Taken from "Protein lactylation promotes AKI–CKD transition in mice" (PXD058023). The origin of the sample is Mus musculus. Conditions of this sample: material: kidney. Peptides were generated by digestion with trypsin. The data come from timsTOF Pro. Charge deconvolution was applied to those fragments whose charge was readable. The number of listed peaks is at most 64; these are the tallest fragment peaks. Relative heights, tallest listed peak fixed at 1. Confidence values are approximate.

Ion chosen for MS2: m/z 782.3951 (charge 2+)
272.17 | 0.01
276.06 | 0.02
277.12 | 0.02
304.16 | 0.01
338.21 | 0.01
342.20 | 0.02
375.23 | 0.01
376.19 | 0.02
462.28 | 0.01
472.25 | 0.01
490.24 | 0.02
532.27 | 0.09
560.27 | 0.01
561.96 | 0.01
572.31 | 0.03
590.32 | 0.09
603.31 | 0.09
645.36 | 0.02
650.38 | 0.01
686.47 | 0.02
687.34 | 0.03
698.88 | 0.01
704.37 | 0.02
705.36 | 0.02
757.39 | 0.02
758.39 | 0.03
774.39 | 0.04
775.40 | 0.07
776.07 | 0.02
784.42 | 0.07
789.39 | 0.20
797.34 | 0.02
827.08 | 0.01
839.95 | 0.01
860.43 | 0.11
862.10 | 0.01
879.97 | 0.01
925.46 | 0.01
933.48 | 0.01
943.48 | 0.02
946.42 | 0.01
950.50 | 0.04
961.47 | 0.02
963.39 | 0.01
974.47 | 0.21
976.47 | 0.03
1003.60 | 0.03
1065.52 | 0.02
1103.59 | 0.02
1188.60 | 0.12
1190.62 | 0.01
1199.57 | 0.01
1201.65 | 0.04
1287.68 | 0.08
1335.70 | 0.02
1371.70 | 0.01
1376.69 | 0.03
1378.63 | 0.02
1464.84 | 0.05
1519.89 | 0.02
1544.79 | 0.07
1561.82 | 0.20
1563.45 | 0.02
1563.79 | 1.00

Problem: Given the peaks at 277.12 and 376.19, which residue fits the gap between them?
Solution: Observed 99.07, residue mass 99.07, matched to valine (V).

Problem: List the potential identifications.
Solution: EFVK(hib)NAWADIER (fairly high)

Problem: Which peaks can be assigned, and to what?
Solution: y(2) 304.16; y(4) 532.27; y(5) 603.31; y(6) 789.39; y(7) 860.43; y(8) 974.47; y(9) 1188.60; y(10) 1287.68; b(2) 277.12; b(3) 376.19; b(4) 590.32; b(5) 704.37; b(6) 775.40; b(7) 961.47; b(4)-H2O 572.31; b(5)-NH3 687.34; b(6)-H2O 757.39; b(7)-H2O 943.48; b(7)-H2O^2 472.25; a(7) 933.48; precursor 1563.79

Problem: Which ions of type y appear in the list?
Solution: y2, y4, y5, y6, y7, y8, y9 and y10.